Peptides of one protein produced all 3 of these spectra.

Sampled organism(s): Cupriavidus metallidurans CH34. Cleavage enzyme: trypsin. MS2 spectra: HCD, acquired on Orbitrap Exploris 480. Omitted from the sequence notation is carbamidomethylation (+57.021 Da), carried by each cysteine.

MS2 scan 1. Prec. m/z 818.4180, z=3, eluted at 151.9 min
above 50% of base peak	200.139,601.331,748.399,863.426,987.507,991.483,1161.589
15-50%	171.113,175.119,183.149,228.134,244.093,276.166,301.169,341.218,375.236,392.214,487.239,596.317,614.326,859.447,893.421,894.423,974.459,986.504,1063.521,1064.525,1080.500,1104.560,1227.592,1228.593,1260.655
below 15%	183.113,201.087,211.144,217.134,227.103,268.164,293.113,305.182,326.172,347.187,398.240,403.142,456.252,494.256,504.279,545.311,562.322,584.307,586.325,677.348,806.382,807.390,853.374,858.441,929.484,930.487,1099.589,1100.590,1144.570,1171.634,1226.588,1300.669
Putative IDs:
#1 NLLGFYEAGDLVGIQDFPEVTR: 0.99
Annotated peaks: {"748.399": "y6", "1161.589": "y10", "601.331": "y5", "991.483": "y8", "863.426": "y7", "200.139": "a2", "228.134": "b2", "341.218": "b3", "244.093": "int(QD)", "1080.500": "b10", "974.459": "y8-NH3", "175.119": "y1", "301.169": "y5++", "1260.655": "y11", "487.239": "y8-H2O++", "1104.560": "y9", "171.113": "int(LG)", "375.236": "y3", "276.166": "y2", "227.103": "int(PE)", "545.311": "b5", "293.113": "int(YE)", "584.307": "y5-NH3", "201.087": "int(EA)", "1144.570": "y10-NH3", "326.172": "int(PEV)", "504.279": "y4", "398.240": "b4"}
Probable second peptide in the scan: RAVEGTPFAGLAEQMTGPLIYGISEDAVSSAK (4+, m/z 817.17): y3 305.182, y4 392.214, y6 562.322, b6 614.326, y7 677.348, b8 858.441, y9 893.421, b9 929.484, b10 986.504, y11 1063.521, b11 1099.589, y12 1226.588

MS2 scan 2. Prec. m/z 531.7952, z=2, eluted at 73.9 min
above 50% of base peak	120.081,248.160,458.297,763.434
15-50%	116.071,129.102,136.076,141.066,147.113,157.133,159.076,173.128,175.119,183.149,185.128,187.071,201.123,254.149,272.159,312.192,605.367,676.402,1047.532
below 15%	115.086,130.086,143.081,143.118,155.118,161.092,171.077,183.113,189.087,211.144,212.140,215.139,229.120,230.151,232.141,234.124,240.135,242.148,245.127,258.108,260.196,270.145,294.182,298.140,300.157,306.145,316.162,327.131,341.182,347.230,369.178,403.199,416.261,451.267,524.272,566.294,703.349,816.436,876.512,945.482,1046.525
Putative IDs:
#1 ADLSAFPITK: 0.99
Annotated peaks: {"458.297": "y4", "763.434": "y7", "248.160": "y2", "120.081": "F immonium", "201.123": "int(LS)", "187.071": "b2", "129.102": "y1-H2O", "173.128": "int(LS-CO)", "676.402": "y6", "159.076": "a2", "147.113": "y1", "605.367": "y5", "312.192": "int(PIT)", "183.149": "int(PI-CO)", "272.159": "a3", "130.086": "y1-NH3", "211.144": "int(PI)", "183.113": "int(LS-H2O)", "876.512": "y8", "230.151": "y2-H2O", "403.199": "int(SAFP)", "300.157": "b3", "245.127": "int(FP)", "306.145": "int(SAF)", "369.178": "b4-H2O", "215.139": "int(IT)", "294.182": "y5-H2O++", "229.120": "int(DL)"}
Probable second peptide in the scan: STVGTVTEIHDYLR (3+, m/z 530.94): y1 175.119, b2 189.087, y3 451.267, y4 566.294, y5 703.349, y6 816.436, y7 945.482, y8 1046.525

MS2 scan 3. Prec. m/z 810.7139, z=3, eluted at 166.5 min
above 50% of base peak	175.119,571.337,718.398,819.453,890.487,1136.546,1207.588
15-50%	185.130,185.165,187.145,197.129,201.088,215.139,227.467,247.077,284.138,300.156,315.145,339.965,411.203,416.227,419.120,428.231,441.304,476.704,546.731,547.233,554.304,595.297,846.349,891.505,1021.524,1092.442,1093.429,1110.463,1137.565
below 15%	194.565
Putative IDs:
#1 QWIMGDDYTIADMATFPWIR: 0.99
Annotated peaks: {"571.337": "y4", "175.119": "y1", "819.453": "y6", "890.487": "y7", "1207.588": "y10", "1136.546": "y9", "718.398": "y5", "1021.524": "y8", "1110.463": "b9", "215.139": "int(TI)", "411.203": "b3-NH3", "1092.442": "b9-H2O", "300.156": "int(IAD)", "1093.429": "b9-NH3", "428.231": "b3", "187.145": "int(TI-CO)", "846.349": "b7", "284.138": "int(PW)", "554.304": "y4-NH3", "197.129": "int(TI-H2O)", "185.130": "int(IA)", "315.145": "b2", "247.077": "int(DM)", "595.297": "y10-H2O++"}

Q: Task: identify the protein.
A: Glutathione S-transferase enzyme with thioredoxin-like domain protein (gst, Q1LDI5).

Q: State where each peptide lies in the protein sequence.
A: ADLSAFPITK (2-11), QWIMGDDYTIADMATFPWIR (172-191), NLLGFYEAGDLVGIQDFPEVTR (192-213).

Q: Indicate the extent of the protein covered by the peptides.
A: That is 52 of 235 residues, so 22%.